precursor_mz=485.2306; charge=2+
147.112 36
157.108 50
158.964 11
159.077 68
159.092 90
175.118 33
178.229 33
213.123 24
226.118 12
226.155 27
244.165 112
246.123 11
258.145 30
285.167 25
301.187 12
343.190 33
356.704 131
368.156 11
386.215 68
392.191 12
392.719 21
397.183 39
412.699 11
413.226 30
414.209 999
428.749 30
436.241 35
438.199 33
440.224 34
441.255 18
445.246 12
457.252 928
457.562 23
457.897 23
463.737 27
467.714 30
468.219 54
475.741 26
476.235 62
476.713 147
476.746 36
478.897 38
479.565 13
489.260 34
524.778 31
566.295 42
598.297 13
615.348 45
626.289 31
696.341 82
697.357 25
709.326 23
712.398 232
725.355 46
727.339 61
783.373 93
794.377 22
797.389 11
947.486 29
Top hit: WSGSHNGPK
Probability correct: 90%
Molecular formula: C42H60N14O13; Calculated mass: 968.4464 Da; Error: +0.2 ppm; Share of listed intensity explained: 14%; From protein: Kinesin-like protein KIF18B (Kif18b, Q6PFD6); Protein positions: 56-64; Protein's organism: Mus musculus; Precursor neutral mass: 968.447 Da; Order not fixed by the main ion series: G3-N6
Peak annotations: 147.112 -> y(1), 159.092 -> immonium W, 226.155 -> y(2)-H2O, 244.165 -> y(2), 246.123 -> a(2), 301.187 -> y(3), 392.191 -> y(8)(2+), 476.713 -> precursor-NH3(2+), 696.341 -> y(7), 783.373 -> y(8)

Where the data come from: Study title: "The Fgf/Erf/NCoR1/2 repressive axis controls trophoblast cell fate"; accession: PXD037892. The specimen is from Mus musculus. Recorded for this sample: strain: TSGFP trophoblast stem cell line; material: trophoblast stem cells; genotype: Tbl1x-3xFlag overexpression; treatment: PD0325901; dose: 3 µM; extract: anti-FLAG co-immunoprecipitation of nuclear extract, on-bead digest; method: Orbitrap Fusion Lumos. The sample was digested using trypsin. The method of fragmentation was HCD.